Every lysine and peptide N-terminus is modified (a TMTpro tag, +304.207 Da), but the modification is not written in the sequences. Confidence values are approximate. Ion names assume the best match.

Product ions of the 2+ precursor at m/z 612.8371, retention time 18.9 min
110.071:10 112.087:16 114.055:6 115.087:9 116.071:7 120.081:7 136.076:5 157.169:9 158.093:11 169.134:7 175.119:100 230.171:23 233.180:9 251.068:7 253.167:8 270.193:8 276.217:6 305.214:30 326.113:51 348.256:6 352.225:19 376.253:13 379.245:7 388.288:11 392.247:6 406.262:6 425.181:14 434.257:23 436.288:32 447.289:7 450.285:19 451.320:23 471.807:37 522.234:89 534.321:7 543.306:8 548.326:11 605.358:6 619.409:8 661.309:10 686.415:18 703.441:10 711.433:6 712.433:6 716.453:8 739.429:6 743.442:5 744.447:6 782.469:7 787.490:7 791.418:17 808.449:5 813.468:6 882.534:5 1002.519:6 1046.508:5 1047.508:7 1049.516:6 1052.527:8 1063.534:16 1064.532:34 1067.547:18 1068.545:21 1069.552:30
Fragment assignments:
175.119	y1 +R
326.113	y2 +C(triox)
425.181	y3 +V
522.234	y4 +P
791.418	y6 +IR
434.257	b1 +E
703.441	b3 +IR
450.285	b5++ +PV
158.093	y1-NH3
661.309	y5-NH3
686.415	b3-NH3
882.534	b5-NH3
406.262	a1
112.087	R-NH3 immonium
305.214	cleaved tag
Rank 1: EIRPVC(triox)R [0.90]
Molecular formula: C44[13C]7H90N14[15N]2O16S | Monoisotopic mass: 1223.6617 Da | Mass error: -1.7 ppm | Explained intensity: 44% | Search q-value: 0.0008 | Protein: Spliceosome RNA helicase DDX39B (DDX39B, Q13838) | Protein's organism: Homo sapiens | Residues whose order the peaks leave open: I2-R3

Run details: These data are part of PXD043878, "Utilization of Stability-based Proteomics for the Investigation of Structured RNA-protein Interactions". The biological source of the sample is Homo sapiens. Sample conditions: strain: LNCaP; material: nuclear lysate. The peptides come from proteins digested with trypsin. Fragment spectra were generated by HCD and measured on Orbitrap Exploris 480.